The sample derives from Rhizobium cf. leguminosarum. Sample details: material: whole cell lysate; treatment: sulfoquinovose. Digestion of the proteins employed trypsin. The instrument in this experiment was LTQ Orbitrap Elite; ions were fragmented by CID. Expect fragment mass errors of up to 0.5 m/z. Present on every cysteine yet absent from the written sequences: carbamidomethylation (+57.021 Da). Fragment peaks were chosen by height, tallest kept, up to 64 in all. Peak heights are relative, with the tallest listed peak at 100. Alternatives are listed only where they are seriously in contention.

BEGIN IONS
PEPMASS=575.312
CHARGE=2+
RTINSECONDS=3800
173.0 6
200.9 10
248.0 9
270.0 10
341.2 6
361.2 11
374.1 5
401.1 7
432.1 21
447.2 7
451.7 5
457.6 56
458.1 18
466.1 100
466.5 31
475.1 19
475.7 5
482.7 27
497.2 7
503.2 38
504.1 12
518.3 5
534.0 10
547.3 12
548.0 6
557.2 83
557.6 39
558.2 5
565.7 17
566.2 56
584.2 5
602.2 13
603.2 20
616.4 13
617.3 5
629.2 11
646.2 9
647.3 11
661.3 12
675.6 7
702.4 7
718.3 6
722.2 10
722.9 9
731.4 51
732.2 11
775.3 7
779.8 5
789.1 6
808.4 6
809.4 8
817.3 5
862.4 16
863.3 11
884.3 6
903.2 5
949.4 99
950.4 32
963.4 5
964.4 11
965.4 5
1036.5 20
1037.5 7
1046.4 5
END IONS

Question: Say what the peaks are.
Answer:
* 949.4 = y9
* 566.2 = prec-H2O++
* 731.4 = y7
* 503.2 = y5
* 950.4 = y9 isotope
* 432.1 = y4
* 1036.5 = y10
* 475.1 = y9++
* 862.4 = y8
* 616.4 = y6
* 504.1 = y5 isotope
* 732.2 = y7 isotope
* 647.3 = b6
* 863.3 = y8 isotope
* 361.2 = y3
* 629.2 = b6-H2O
* 270.0 = b3-H2O
* 534.0 = b5
* 248.0 = y2
* 401.1 = b4-H2O
* 1037.5 = y10 isotope
* 718.3 = b7
* 884.3 = b9-H2O
* 173.0 = a2
* 617.3 = y6 isotope

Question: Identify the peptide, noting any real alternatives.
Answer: LSSMDIAALTK, probability 0.99

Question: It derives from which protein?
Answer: ADP/GDP-polyphosphate phosphotransferase (A4A59_32935, A0A154I9K2, Rhizobium leguminosarum), residues 212 to 222; number of other genes with the same peptide: 10.

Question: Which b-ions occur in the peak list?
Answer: b5, b6 and b7.